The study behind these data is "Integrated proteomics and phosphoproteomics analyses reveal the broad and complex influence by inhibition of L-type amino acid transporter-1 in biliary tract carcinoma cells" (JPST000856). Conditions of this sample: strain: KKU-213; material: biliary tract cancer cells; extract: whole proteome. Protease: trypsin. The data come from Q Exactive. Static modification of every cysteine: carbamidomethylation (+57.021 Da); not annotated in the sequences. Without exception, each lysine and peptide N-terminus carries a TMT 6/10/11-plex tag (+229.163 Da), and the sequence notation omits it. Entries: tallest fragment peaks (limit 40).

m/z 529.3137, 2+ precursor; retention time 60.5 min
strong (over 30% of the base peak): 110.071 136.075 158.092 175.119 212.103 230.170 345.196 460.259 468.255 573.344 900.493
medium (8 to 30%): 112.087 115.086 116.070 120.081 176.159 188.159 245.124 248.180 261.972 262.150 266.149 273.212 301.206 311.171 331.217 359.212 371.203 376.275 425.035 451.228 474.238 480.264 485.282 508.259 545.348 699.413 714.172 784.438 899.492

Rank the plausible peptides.
ETLPNVR 98%

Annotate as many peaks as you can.
imm(R-17) (112.087), y1-17 (158.092), y1 (175.119), cleaved tag (230.170), internal PNV (311.171), a1 (331.217), b1 (359.212), y3-17 (371.203), b2 (460.259), y4-17 (468.255), y4 (485.282), a3 (545.348), b3 (573.344), y6 (699.413), b5 (784.438)

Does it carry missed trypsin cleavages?
None.

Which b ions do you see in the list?
b1, b2, b3 and b5.